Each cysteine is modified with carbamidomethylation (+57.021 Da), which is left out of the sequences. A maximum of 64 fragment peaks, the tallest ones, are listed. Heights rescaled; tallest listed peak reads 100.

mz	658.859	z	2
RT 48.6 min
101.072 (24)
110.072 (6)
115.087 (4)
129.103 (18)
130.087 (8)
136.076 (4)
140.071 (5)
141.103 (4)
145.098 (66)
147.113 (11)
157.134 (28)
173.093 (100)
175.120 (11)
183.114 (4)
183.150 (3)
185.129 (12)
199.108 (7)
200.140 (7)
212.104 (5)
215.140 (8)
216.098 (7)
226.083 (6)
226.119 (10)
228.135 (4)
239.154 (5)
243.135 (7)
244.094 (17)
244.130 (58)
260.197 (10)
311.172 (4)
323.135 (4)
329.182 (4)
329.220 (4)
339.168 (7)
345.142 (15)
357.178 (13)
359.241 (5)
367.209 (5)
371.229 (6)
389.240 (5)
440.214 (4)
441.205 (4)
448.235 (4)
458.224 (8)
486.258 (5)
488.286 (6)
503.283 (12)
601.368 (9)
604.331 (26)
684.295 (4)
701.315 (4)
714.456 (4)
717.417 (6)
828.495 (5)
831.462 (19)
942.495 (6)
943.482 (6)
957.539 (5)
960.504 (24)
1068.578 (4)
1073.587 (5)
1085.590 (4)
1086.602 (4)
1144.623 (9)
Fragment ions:
129.103: y1-H2O
130.087: y1-NH3
145.098: a2
147.113: y1
157.134: AI-CO internal
173.093: b2
185.129: AI internal
200.140: NI-CO internal
215.140: IT internal
216.098: TN internal
226.083: EN-H2O internal
226.119: b3-H2O
228.135: NI internal
243.135: IE internal
244.094: EN internal
244.130: b3
260.197: y2
311.172: NIT-H2O internal
329.182: NIT internal
339.168: IEN-H2O internal
345.142: TNE internal
357.178: IEN internal
371.229: y3-H2O
389.240: y3
458.224: ENIT internal
486.258: b5
503.283: y4
604.331: y5
717.417: y6
831.462: y7
942.495: y8-H2O
943.482: y8-NH3
960.504: y8
1073.587: y9
1144.623: y10
Hits:
#1 TAAIENITNELK | confident, 99%
Calculated mass: 1315.6983 Da | Cleavages seen: 10 of 11 | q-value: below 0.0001 | Protein match: Large ribosomal subunit protein uL10 (rplJ, A0AA87NLT9) | Residues: 13-24 | Measured neutral mass: 1315.703 Da | Stretches of unproven order: T1-A2

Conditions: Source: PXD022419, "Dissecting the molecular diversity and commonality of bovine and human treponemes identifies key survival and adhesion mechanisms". Conditions of this sample: material: cell pellet. Enzyme: trypsin. These spectra were measured on Q Exactive.